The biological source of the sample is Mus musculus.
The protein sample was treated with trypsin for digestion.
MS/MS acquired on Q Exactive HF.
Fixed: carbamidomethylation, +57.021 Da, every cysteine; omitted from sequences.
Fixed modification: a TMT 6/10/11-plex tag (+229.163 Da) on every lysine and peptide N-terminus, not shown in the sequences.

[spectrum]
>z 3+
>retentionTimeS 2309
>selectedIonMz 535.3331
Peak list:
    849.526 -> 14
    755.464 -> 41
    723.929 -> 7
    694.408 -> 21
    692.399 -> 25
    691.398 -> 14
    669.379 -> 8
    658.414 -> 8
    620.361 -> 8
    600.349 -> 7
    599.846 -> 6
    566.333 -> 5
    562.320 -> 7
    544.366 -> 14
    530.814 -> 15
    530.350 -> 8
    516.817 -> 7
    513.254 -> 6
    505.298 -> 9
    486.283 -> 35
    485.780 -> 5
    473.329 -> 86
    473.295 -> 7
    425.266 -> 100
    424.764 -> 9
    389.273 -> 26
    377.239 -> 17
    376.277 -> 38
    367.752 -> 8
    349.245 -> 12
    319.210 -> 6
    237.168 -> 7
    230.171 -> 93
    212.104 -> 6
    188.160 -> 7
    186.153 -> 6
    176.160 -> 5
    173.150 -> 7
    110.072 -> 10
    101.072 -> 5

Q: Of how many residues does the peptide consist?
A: The peptide has 8 residues.

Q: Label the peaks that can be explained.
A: 376.277: y1 | 473.329: y2 | 237.168: y2^2 | 544.366: y3 | 658.414: y4 | 755.464: y5 | 377.239: b1 | 367.752: b2^2 | 849.526: b3 | 425.266: b3^2 | 530.814: b5^2 | 566.333: b6^2 | 349.245: a1 | 212.104: internal-PN | 473.295: internal-KD | 230.171: whole tag

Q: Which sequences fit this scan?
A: {"FKDPNAPK": "confident"}